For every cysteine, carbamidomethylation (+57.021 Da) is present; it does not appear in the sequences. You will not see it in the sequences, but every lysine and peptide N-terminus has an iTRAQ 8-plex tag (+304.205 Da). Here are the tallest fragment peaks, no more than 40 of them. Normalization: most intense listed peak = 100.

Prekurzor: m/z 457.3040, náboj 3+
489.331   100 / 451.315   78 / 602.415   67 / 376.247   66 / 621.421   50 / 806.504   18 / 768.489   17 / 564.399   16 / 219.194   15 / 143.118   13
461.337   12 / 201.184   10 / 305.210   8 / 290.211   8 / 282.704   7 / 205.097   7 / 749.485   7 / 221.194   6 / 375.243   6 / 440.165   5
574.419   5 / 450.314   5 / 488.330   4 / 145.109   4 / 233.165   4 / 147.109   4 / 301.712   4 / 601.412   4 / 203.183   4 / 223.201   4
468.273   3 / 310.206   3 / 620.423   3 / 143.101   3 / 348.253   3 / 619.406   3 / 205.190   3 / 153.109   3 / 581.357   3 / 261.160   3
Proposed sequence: AILFGLK - 99%
Mods: only the fixed ones; Molecular formula: C52[13C]14H112N14[15N]2O14; Theoretical neutral mass: 1368.8954 Da; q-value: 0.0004; Organism: Phaeodactylum tricornutum; Order taken from the database: none
Assigned peaks: 489.331 -> b2+; 451.315 -> y1+; 602.415 -> b3+; 376.247 -> b1+; 621.421 -> y3+; 806.504 -> b5+; 768.489 -> y4+; 564.399 -> y2+; 461.337 -> a2+; 305.210 -> whole tag; 282.704 -> y2++; 205.097 -> internal-FG; 749.485 -> b4+; 574.419 -> a3+; 233.165 -> internal-LF-CO; 348.253 -> a1+; 261.160 -> internal-LF

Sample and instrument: Taxonomy: Phaeodactylum tricornutum. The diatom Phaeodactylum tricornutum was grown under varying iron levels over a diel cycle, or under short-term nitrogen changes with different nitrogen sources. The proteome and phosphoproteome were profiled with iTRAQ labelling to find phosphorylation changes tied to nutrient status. Sample conditions: material: cells. The peptides come from proteins digested with trypsin. Note that the instrument was LTQ Orbitrap Velos.